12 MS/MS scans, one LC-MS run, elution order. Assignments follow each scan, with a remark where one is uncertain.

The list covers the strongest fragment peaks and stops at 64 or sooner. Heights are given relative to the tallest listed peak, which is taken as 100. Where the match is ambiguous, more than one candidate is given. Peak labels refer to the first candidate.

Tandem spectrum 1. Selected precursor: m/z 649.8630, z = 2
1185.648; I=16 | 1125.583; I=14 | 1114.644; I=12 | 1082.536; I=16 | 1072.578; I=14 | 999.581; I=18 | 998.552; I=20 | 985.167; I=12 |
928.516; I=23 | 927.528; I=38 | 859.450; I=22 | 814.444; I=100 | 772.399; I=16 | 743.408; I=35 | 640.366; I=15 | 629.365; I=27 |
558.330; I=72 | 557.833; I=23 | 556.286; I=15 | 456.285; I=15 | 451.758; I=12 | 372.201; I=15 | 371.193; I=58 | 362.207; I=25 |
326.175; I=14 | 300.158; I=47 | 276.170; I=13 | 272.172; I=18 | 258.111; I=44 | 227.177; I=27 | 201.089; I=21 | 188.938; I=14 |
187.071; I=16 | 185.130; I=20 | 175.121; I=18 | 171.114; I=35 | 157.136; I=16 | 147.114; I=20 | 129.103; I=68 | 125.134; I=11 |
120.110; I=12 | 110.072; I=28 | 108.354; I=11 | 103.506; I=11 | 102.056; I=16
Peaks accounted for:
814.444 → y9
558.330 → y6
129.103 → y1-H2O
371.193 → b4
300.158 → b3
258.111 → int(GEA)
927.528 → y10
171.114 → b2
743.408 → y8
629.365 → y7
362.207 → y4
201.089 → int(EA)
185.130 → int(AI)
147.114 → y1
998.552 → y11
157.136 → int(AI-CO)
102.056 → immonium E
187.071 → int(GE)
640.366 → prec-H2O++
372.201 → y8++
Shortlist:
* LGEAIANAPVGTGK at M+1	very strong
Measured neutral mass: 1297.711 Da (M+1 peak)

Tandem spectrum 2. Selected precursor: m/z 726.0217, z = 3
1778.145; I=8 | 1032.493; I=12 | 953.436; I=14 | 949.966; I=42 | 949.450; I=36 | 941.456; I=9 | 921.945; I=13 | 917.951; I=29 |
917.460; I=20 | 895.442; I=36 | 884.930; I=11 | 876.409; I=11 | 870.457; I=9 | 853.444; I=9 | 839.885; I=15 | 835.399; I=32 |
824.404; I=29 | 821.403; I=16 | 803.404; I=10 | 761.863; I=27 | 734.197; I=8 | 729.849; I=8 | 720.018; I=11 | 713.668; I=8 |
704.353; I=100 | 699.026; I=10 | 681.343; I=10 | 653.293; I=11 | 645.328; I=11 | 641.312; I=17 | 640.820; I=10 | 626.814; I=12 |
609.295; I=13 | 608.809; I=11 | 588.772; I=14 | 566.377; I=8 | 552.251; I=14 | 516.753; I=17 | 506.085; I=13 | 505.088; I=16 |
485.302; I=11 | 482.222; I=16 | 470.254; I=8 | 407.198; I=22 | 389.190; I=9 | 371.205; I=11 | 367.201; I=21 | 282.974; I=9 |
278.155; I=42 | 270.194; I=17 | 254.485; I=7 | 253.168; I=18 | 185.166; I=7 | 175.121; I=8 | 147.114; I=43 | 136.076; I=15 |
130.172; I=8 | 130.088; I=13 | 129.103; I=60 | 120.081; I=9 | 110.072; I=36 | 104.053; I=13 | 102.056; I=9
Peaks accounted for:
704.353 → prec-CH4SO+++
129.103 → y1-H2O
147.114 → y1
278.155 → y2
110.072 → immonium H
949.450 → b18++
895.442 → y8
835.399 → b16++
824.404 → y7
761.863 → b15++
407.198 → y3
253.168 → b2-NH3
270.194 → b2
516.753 → y9++
953.436 → y18++
588.772 → y11++
104.053 → immonium M
130.088 → y1-NH3
1032.493 → y9
876.409 → b17-NH3++
884.930 → b17++
720.018 → prec-NH3+++
653.293 → y12++
371.205 → b7++
640.820 → b12++
870.457 → b8
102.056 → immonium E
389.190 → y3-H2O
120.081 → immonium F
853.444 → b8-NH3
175.121 → b3-H2O++
Shortlist:
* LRPGAVM[Oxidation]EEGSHAGNFVEMK at M+1	moderate
* LRP[Oxidation]GAVMEEGSHAGNFVEMK at M+1	very weak
Localization is not certain.
Measured neutral mass: 2175.043 Da (M+1 peak)

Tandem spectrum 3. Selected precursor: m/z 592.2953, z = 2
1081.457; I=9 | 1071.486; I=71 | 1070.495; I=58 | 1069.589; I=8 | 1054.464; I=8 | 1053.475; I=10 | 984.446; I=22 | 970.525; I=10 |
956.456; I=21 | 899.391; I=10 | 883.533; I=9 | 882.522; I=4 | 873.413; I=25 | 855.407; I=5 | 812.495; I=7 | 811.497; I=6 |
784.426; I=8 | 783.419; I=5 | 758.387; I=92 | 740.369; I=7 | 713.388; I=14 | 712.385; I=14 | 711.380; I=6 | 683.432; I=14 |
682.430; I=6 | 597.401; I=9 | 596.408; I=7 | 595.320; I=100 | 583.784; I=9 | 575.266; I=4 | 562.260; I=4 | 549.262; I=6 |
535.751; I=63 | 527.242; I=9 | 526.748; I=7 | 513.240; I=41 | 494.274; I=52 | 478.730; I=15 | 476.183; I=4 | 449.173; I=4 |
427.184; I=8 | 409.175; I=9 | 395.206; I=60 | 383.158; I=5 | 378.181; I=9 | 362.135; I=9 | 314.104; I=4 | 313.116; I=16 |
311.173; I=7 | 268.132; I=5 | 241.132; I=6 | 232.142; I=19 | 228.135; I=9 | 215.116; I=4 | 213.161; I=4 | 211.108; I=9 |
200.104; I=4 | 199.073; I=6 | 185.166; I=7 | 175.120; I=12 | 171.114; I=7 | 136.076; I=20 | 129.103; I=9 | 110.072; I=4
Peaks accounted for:
595.320 → y5
758.387 → y6
535.751 → y9++
395.206 → y3
1070.495 → y9
494.274 → y4
873.413 → y7
956.456 → y8
136.076 → immonium Y
232.142 → y2
313.116 → int(NT[Dehydrated]D)
478.730 → y8++
175.120 → y1
1053.475 → y9-NH3
409.175 → b4-NH3
211.108 → b2-NH3
583.784 → prec-NH3++
228.135 → b2
362.135 → int(T[Dehydrated]DY)
527.242 → y9-NH3++
378.181 → y3-NH3
526.748 → y9-H2O++
740.369 → y6-H2O
311.173 → b3
199.073 → int(T[Dehydrated]D)
855.407 → y7-H2O
476.183 → int(NT[Dehydrated]DY)
215.116 → y2-NH3
Shortlist:
* INT[Dehydrated]DYTVYGR	strong
Measured neutral mass: 1182.576 Da

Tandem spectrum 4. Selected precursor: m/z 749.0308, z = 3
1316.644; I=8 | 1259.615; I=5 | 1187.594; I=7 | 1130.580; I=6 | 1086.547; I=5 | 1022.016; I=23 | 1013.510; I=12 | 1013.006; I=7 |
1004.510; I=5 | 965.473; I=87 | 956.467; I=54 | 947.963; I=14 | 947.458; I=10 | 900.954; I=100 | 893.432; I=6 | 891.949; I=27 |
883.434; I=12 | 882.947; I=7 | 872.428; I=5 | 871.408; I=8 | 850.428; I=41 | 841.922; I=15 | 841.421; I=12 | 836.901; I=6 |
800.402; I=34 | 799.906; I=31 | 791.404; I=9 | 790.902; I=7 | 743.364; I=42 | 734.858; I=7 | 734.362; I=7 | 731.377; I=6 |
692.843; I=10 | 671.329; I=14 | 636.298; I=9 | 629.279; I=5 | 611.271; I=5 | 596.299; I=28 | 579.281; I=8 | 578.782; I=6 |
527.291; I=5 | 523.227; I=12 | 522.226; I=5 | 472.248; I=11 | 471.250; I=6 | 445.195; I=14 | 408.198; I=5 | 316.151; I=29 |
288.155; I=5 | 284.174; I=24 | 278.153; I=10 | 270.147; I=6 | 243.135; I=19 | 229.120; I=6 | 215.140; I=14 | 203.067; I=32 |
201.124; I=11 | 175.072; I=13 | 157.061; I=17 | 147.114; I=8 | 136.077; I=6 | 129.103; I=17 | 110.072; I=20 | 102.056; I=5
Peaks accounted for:
900.954 → y15++
965.473 → y16++
956.467 → y16-H2O++
743.364 → y12++
850.428 → y14++
800.402 → y13++ M+1
203.067 → b2
799.906 → y13++
316.151 → b3
596.299 → y4-H2O
891.949 → y15-H2O++
284.174 → y2
1022.016 → y17++
110.072 → immonium H
243.135 → int(IE)
129.103 → y1-H2O
841.922 → y14-NH3++
215.140 → int(TL)
671.329 → y5
445.195 → b4
175.072 → a2
1013.510 → y17-NH3++
841.421 → y14-H2O++
201.124 → int(DI-CO)
692.843 → y11++
791.404 → y13-H2O++ M+1
636.298 → y10++
147.114 → y1
871.408 → y7
579.281 → y9++ M+1
734.858 → y12-NH3++
790.902 → y13-H2O++
734.362 → y12-H2O++
1013.006 → y17-H2O++
578.782 → y9++
229.120 → int(DI)
629.279 → b6-H2O
288.155 → a3
102.056 → immonium E
Shortlist:
* SDIETTLTIDREAEGW[Oxidation]QHK	moderate
Measured neutral mass: 2244.071 Da

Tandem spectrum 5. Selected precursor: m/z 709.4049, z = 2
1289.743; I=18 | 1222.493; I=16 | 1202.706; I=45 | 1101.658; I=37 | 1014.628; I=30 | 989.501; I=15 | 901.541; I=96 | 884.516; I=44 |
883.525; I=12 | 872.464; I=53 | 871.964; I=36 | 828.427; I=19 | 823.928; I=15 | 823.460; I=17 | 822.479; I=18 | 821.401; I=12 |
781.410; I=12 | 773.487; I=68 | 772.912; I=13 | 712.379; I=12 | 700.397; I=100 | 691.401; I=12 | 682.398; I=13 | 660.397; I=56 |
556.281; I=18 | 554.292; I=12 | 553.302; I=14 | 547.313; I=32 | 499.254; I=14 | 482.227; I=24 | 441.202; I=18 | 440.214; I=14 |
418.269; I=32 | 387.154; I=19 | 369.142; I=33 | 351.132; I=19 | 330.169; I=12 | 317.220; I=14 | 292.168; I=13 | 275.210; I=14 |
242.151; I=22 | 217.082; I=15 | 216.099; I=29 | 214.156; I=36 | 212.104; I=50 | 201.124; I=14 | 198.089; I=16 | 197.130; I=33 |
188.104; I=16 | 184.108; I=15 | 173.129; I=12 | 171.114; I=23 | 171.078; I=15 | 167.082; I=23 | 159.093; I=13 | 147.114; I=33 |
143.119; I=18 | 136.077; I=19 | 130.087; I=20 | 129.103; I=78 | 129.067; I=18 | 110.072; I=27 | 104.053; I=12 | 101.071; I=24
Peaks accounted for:
700.397 → prec-H2O++
901.541 → y8
129.103 → y1-H2O
773.487 → y7
660.397 → y6
1202.706 → y11
884.516 → y8-NH3
1101.658 → y10
214.156 → int(IQ-CO)
147.114 → y1
547.313 → y5
418.269 → y4
1014.628 → y9
216.099 → b2
101.071 → a1
171.114 → int(GI)
242.151 → int(IQ)
130.087 → y1-NH3
387.154 → b4-NH3
1289.743 → y12
143.119 → int(GI-CO)
188.104 → a2
198.089 → b2-H2O
317.220 → y3
201.124 → int(SI)
499.254 → b5-H2O
173.129 → int(SI-CO)
883.525 → y8-H2O
Shortlist:
* QSTSIQLLETGIK	very strong
Measured neutral mass: 1416.795 Da

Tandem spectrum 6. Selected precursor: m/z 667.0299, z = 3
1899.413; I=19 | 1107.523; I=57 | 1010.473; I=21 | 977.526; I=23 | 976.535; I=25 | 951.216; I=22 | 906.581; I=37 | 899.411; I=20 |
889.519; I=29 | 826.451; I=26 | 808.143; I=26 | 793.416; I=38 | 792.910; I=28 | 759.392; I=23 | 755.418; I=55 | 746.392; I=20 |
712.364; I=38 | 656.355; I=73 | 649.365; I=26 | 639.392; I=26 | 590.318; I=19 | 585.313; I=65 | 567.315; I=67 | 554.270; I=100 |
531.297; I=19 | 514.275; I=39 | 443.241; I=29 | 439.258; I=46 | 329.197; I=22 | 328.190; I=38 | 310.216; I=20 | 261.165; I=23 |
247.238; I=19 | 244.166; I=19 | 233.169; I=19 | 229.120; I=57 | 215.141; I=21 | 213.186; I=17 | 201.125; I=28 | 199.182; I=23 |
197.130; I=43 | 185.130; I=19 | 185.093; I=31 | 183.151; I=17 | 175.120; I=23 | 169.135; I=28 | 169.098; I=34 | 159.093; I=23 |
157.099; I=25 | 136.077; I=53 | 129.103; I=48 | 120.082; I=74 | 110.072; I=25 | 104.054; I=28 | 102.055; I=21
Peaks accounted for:
656.355 → y7
567.315 → int(PVDALA)
585.313 → y6
229.120 → b2
755.418 → y8
136.077 → immonium Y
514.275 → y5
328.190 → b3
443.241 → y4
201.125 → a2
826.451 → y9
175.120 → y1
329.197 → y3
102.055 → immonium E
590.318 → b5
Shortlist:
* VEVVYSPVDALAVAAANPGR at M+1	very strong
Measured neutral mass: 1998.068 Da (M+1 peak)

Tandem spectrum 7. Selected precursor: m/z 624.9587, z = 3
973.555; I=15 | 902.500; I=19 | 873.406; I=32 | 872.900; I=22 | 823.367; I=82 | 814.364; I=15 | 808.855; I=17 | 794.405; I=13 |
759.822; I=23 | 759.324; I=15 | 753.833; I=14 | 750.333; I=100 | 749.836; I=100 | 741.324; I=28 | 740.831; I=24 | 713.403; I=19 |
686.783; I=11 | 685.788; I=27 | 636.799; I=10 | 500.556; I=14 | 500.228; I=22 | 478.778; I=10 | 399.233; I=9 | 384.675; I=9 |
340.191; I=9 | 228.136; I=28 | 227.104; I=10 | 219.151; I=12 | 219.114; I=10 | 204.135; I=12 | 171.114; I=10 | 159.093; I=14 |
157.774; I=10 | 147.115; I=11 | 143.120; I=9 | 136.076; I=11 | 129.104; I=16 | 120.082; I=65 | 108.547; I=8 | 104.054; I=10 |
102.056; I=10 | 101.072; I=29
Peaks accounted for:
750.333 → y13++ M+1
749.836 → y13++
823.367 → y14++
120.082 → immonium F
873.406 → y15++ M+1
101.072 → a2
228.136 → b3
741.324 → y13-NH3++
740.831 → y13-H2O++
872.900 → y15++
129.104 → y1-H2O
814.364 → y14-H2O++
204.135 → y2
136.076 → immonium Y
147.115 → y1
171.114 → int(AV)
143.120 → int(AV-CO)
Shortlist:
* GAVFPASQELFSYAYGK, carrying a calcium ion in place of two protons (+37.947 Da) at an undetermined site	weak
Measured neutral mass: 1871.854 Da

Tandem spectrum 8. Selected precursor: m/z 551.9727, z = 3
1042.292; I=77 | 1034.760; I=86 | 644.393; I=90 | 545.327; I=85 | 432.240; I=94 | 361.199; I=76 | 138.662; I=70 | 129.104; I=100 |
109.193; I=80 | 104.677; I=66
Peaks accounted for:
432.240 → y3
644.393 → y5
545.327 → y4
361.199 → y2
Shortlist:
* EIHFSPQGLVLAWR at M+1	strong
Measured neutral mass: 1652.896 Da (M+1 peak)

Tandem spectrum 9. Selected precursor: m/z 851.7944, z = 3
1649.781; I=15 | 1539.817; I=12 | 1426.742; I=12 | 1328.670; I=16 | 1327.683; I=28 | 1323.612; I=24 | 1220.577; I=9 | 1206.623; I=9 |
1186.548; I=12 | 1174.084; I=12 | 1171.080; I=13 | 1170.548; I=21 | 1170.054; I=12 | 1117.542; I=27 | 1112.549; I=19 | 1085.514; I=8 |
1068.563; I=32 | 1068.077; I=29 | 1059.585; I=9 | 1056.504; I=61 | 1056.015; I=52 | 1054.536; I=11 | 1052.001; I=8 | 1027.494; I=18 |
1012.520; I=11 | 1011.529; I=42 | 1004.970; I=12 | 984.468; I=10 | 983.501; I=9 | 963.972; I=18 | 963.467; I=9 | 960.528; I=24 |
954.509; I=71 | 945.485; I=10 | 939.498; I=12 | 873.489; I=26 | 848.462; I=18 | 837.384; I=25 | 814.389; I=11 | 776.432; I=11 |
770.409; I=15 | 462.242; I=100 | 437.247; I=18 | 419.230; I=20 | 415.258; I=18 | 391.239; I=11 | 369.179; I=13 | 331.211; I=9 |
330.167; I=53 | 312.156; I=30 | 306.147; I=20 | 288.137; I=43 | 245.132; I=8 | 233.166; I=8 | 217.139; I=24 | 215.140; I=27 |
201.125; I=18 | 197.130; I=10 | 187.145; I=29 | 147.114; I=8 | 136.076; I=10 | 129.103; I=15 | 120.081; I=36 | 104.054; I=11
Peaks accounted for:
954.509 → y17++
288.137 → b3-H2O
1011.529 → y18++
120.081 → immonium F
1068.077 → y19++
1327.683 → y11
306.147 → b3
419.230 → b4
1112.549 → y9
848.462 → y15++
770.409 → y13++
369.179 → int(PDGV)
1539.817 → y13
1426.742 → y12
1054.536 → b19++
391.239 → a4
136.076 → immonium Y
945.485 → y17-H2O++
331.211 → y3
983.501 → y8
Shortlist:
* GTFIINPDGVLVSKEINFYN[Deamidated]VGR	weak
* GTFIINPDGVLVSKEIN[Deamidated]FYNVGR	very weak
Localization is not certain.
Measured neutral mass: 2552.361 Da

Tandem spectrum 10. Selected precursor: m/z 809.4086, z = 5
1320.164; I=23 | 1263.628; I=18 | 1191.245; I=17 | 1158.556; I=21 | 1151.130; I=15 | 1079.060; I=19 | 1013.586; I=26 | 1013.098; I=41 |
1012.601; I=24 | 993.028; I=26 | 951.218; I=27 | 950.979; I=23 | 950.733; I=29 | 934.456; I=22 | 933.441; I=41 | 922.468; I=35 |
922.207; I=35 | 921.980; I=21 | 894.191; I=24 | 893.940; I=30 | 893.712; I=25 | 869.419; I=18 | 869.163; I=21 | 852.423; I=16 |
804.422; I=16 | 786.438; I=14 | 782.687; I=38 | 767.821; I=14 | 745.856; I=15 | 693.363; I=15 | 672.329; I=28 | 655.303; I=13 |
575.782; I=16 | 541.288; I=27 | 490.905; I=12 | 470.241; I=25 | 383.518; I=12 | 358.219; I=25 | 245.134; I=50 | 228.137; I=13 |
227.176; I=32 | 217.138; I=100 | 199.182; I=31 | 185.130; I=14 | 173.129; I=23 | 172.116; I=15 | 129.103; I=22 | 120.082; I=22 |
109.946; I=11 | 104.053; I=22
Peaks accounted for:
217.138 → a2
245.134 → b2
933.441 → y8
672.329 → y6
541.288 → y5
993.028 → y18++
358.219 → b3
1320.164 → b24-H2O++
120.082 → immonium F
104.053 → immonium M
921.980 → y16++
1191.245 → y32+++
693.363 → y12++
655.303 → y6-NH3
Shortlist:
* MIILVDDEDRENEGDLTVAAEKVTPEIINFMATHGR at M+1	moderate
* MIILVDDEDREN[Deamidated]EGDLTVAAEKVTPEIINFMATHGR	very weak
The 1 Da shift has two readings: isotope or deamidation.
Measured neutral mass: 4042.007 Da (M+1 peak)

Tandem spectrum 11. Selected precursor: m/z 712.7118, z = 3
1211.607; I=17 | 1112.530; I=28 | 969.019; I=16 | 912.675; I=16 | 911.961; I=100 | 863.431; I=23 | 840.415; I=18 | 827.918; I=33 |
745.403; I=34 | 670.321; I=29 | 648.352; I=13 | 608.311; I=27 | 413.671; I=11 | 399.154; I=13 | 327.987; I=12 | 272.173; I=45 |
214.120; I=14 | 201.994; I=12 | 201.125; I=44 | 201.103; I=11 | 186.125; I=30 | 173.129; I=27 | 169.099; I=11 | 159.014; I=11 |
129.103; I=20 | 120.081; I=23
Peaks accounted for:
911.961 → y18++
201.125 → b2
745.403 → y7
827.918 → y16++
173.129 → a2
608.311 → y18+++
120.081 → immonium F
863.431 → y17++
648.352 → y6
169.099 → int(PA)
Shortlist:
* SLLPAGIVDVAGEFPVGSMVR with a sodium ion in place of a proton (+21.982 Da); the site is not settled	weak
Measured neutral mass: 2135.114 Da

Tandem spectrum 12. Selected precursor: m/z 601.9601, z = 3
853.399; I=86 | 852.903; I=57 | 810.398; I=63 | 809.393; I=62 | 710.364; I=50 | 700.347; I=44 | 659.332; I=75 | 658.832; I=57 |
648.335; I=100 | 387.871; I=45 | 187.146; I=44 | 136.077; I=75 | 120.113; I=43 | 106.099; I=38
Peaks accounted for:
648.335 → y6
853.399 → y15++ M+1
136.077 → immonium Y
659.332 → y12++ M+1
809.393 → y14++
852.903 → y15++
658.832 → y12++
Shortlist:
* VSWDEALAYVSGELSR, carrying a sodium ion in place of a proton (+21.982 Da) at an undetermined site	very weak
Measured neutral mass: 1802.858 Da

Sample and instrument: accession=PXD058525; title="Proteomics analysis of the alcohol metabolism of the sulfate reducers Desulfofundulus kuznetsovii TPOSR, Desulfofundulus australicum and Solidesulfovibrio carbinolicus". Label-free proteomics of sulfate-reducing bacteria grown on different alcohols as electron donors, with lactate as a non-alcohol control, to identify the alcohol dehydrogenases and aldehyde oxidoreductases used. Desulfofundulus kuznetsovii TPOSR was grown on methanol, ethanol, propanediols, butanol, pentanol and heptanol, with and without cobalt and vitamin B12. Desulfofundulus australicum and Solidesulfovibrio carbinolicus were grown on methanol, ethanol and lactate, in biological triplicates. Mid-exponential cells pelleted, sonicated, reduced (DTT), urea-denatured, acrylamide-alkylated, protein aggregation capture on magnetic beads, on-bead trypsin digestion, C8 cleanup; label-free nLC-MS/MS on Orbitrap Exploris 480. Sample details: material: cells; genotype: wild type; treatment: electron donor: methanol; dose: 20 mM; medium: sulfate basal medium with cobalt and vitamin B12; time: mid-exponential phase. Digestion enzyme: trypsin. Note that the data were acquired on Orbitrap Exploris 480 with HCD fragmentation.